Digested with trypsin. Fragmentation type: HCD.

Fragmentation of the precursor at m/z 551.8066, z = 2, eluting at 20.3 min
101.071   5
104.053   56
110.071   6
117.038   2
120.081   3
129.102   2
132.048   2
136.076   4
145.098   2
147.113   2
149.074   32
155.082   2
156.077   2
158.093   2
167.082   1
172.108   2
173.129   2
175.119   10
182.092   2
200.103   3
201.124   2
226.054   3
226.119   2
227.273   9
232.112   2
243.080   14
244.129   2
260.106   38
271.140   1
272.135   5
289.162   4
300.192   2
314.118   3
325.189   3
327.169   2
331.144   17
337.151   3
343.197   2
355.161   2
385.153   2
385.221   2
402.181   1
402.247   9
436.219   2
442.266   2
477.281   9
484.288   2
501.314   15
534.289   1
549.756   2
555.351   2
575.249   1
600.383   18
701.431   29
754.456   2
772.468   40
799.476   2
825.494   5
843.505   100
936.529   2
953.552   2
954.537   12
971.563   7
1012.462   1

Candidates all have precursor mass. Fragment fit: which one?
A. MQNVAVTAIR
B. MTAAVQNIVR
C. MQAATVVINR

(C)
Ion matches (b and y): 4 for A, 4 for B and 12 for C.

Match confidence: 0.99
What each peak is:
imm. Q 101.071
imm. M 104.053
y1-17 158.093
internal QA-28 172.108
internal TV-28 173.129
y1 175.119
internal QA 200.103
internal TV 201.124
internal AAT-18 226.119
a2 232.112
b2-17 243.080
internal AAT 244.129
b2 260.106
internal QAA 271.140
y2-17 272.135
y2 289.162
internal TVV 300.192
b3-17 314.118
b3 331.144
internal AATV 343.197
b4-17 385.153
y3-17 385.221
b4 402.181
y3 402.247
y9-18(2+) 477.281
y4-17 484.288
y4 501.314
y5 600.383
y6 701.431
y7-18 754.456
y7 772.468
y8-18 825.494
y8 843.505
y9-18 953.552
y9-17 954.537
y9 971.563